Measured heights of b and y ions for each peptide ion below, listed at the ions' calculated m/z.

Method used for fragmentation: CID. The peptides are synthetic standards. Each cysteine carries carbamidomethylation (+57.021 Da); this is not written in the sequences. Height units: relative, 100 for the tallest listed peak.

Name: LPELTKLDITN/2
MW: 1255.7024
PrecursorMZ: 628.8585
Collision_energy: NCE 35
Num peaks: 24
211.144 5 b2
234.108 12 y2
340.187 17 b3
341.710 2 b6++
347.193 4 y3
453.271 10 b4
455.766 4 b8++
462.219 3 y4
512.308 6 b9++
523.790 3 y9++
554.318 30 b5
562.832 25 b10++
572.316 100 y10++
575.304 8 y5
682.413 10 b6
703.398 14 y6
795.497 10 b7
804.446 36 y7
910.524 14 b8
917.530 21 y8
1023.608 34 b9
1046.573 24 y9
1124.656 20 b10
1143.626 4 y10

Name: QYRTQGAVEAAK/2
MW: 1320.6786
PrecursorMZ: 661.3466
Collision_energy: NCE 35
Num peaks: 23
218.150 19 y2
289.187 39 y3
403.201 6 b7++
418.230 26 y4
448.230 35 b3
452.735 13 b8++
515.786 13 y10++
517.298 61 y5
549.278 6 b4
552.775 39 b10++
588.335 45 y6
597.317 29 y11++
645.357 26 y7
677.337 16 b5
734.358 6 b6
773.415 3 y8
805.395 35 b7
874.463 23 y9
904.464 55 b8
1033.506 97 b9
1104.543 61 b10
1175.580 100 b11
1193.627 13 y11

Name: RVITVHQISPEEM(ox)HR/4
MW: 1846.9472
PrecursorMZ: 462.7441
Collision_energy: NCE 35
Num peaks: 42
156.593 3 y2++
175.119 11 y1
185.134 3 b3++
230.110 19 y3++
256.177 2 b2
272.122 2 y6+++
294.632 14 y4++
312.178 25 y2
345.542 6 b9+++
353.722 41 b6++
359.153 3 y5++
369.261 6 b3
377.893 8 b10+++
407.679 51 y6++
417.751 75 b7++
420.907 11 b11+++
427.200 49 y10+++
451.195 33 y7++
470.309 6 b4
474.293 32 b8++
493.905 2 y12+++
507.737 22 y8++
517.809 100 b9++
531.600 11 y13+++
558.619 13 b14+++
564.623 13 y14+++
566.335 8 b10++
569.377 71 b5
571.767 25 y9++
588.256 33 y4
630.857 63 b11++
640.296 14 y10++
695.378 27 b12++
706.436 19 b6
717.298 5 y5
768.896 6 b13++
796.896 3 y13++
814.351 10 y6
834.494 2 b7
901.383 6 y7
947.578 5 b8
1034.611 3 b9

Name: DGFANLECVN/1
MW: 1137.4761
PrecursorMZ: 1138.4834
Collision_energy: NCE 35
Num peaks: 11
392.160 1 y3
521.202 2 y4
618.288 7 b6
634.286 4 y5
747.331 14 b7
748.329 7 y6
819.367 5 y7
907.361 19 b8
966.435 4 y8
1006.430 100 b9
1023.456 3 y9

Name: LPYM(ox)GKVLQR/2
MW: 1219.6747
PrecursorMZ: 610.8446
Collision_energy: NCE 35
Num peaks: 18
211.144 3 b2
303.178 5 y2
322.216 5 y5++
374.207 5 b3
416.262 13 y3
424.245 5 y7++
505.776 45 y8++
515.330 18 y4
521.243 5 b4
554.303 100 y9++
578.264 5 b5
643.425 5 y5
700.446 26 y6
706.359 5 b6
805.428 3 b7
847.482 13 y7
1010.545 13 y8
1046.570 5 b9

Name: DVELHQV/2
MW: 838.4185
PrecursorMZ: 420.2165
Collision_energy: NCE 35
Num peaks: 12
215.103 40 b2
246.145 1 y2
313.169 2 y5++
344.145 12 b3
361.677 2 b6++
362.703 2 y6++
383.204 10 y3
457.229 4 b4
496.288 24 y4
594.288 1 b5
625.330 100 y5
722.347 3 b6

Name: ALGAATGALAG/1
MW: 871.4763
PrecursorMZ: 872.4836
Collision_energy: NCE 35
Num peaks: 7
485.272 3 b6
489.267 3 y6
542.293 4 b7
613.330 19 b8
726.414 59 b9
797.452 100 b10
801.446 3 y10

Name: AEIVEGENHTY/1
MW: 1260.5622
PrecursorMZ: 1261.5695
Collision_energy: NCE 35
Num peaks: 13
420.188 4 y3
534.231 10 y4
542.282 2 b5
663.273 3 y5
720.295 34 y6
728.346 5 b7
842.389 7 b8
849.337 19 y7
948.406 17 y8
979.448 76 b9
1061.490 28 y9
1080.496 100 b10
1190.532 1 y10